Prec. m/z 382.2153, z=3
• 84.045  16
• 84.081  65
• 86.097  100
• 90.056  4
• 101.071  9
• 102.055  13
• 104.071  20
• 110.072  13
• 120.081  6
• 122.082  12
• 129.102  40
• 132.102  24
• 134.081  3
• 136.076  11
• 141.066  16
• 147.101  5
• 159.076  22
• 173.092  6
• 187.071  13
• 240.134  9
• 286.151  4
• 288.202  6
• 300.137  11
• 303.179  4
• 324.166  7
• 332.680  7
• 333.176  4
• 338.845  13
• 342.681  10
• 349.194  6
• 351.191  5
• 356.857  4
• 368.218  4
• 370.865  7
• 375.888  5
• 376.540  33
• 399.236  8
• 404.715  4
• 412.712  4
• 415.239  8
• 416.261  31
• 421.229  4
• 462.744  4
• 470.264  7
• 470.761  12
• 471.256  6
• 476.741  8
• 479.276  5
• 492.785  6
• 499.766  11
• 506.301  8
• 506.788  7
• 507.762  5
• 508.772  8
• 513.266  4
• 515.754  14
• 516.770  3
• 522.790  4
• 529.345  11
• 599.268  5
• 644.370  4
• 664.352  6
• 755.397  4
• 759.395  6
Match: KEKDDLQRL
Posterior probability: 0.99
Next best: none
Molecular formula: C48H85N15O17 | Calculated monoisotopic mass: 1143.6248 Da | Precursor mass error: -0.6 ppm | Matched intensity: 50% | Cleavages seen: 7 of 8 | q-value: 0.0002 | Protein match: Centromere-associated protein E (CENPE, Q02224) | Species: Homo sapiens
Peaks accounted for: y1 (132.102), y2 (288.202), y3 (416.261), y4 (529.345), y5 (644.370), y6 (759.395), y8 2+ (508.772), y3-NH3 (399.236), y8-H2O 2+ (499.766), b2-H2O (240.134), b5-NH3 (599.268), b5-NH3 2+ (300.137), parent-NH3 3+ (376.540), imm. E-H2O (84.045), imm. K-NH3 (84.081), imm. L/I (86.097), imm. Q (101.071), imm. E (102.055)

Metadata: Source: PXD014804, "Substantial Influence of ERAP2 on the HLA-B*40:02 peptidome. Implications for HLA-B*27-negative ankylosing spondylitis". Sample source (organism): Homo sapiens. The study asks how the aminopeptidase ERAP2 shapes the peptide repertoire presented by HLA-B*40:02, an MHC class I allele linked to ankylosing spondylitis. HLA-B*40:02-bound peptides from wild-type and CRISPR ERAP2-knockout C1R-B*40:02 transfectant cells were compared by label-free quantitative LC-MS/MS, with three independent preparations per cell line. The sample: strain: HMy2.C1R transfected with HLA-B*40:02; material: B lymphoblastoid cells; extract: HLA class I-bound peptides (W6/32 immunoaffinity, acid elution). Peptides analyzed as is, no protease digest. For these measurements the instrument was Q Exactive and fragmentation was done by HCD.